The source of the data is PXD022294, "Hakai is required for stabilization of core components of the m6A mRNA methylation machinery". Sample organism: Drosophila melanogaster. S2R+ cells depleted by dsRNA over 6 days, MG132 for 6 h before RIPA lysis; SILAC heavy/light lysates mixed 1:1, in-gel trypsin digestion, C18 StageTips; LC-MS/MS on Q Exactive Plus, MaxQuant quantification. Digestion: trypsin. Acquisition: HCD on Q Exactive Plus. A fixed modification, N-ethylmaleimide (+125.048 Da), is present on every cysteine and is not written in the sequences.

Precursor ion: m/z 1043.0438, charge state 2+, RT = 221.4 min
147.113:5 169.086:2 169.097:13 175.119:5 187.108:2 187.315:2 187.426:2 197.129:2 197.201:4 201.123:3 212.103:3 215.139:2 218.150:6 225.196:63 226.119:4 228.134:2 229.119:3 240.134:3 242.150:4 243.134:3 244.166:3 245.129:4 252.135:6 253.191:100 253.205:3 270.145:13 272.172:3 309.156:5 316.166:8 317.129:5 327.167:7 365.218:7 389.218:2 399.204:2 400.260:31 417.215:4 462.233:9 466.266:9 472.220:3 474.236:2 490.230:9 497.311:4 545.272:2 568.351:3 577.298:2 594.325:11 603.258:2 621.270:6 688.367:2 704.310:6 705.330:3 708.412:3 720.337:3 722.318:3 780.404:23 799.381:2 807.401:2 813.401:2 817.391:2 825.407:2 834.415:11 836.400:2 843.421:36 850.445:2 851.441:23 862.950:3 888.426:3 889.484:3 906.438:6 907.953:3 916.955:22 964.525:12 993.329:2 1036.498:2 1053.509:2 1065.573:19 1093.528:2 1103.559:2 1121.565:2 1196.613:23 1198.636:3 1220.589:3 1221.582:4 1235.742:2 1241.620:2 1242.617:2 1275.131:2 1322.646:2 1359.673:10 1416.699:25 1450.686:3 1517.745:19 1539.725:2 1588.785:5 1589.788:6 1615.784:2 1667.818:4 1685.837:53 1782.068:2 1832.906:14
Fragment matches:
- y_1 +K, 147.113
- y_2 +A, 218.150
- y_3 +F, 365.218
- y_4 +T, 466.266
- y_5 +Q, 594.325
- y_6 +W, 780.404
- y_7 +A, 851.441
- y_8 +L, 964.525
- y_9 +T, 1065.573
- y_10 +M, 1196.613
- y_11 +Y, 1359.673
- y_12 +G, 1416.699
- y_13 +T, 1517.745
- y_14 +A, 1588.785
- y_15 +P, 1685.837
- y_15(2+), 843.421
- y_16 +F, 1832.906
- y_16(2+), 916.955
- b_2 +(+26)-IL, 253.191
- b_3 +F, 400.260
- b_4 +P, 497.311
- b_5 +A, 568.351
- b_8 +TGY, 889.484
- b_10 +MT, 1121.565
- y_2-NH3, 201.123
- y_5-NH3, 577.298
- y_7-NH3, 834.415
- y_15-H2O, 1667.818
- y_16-H2O(2+), 907.953
- b_7-H2O, 708.412
- b_10-H2O, 1103.559
- a_2, 225.196
- int(PA), 169.097
- int(TL-H2O), 197.129
- int(TL), 215.139
- int(FP), 245.129
- int(PAT-H2O), 252.135
- int(PAT), 270.145
- int(FPA), 316.166
- int(PATG), 327.167
- int(FPAT), 417.215
- int(PATGY), 490.230
- int(PATGYM), 621.270
- y_14 M+1, 1589.788
Leading candidate: (+26)-ILFPATGYMTLAWQTFAK
Conf.: 0.80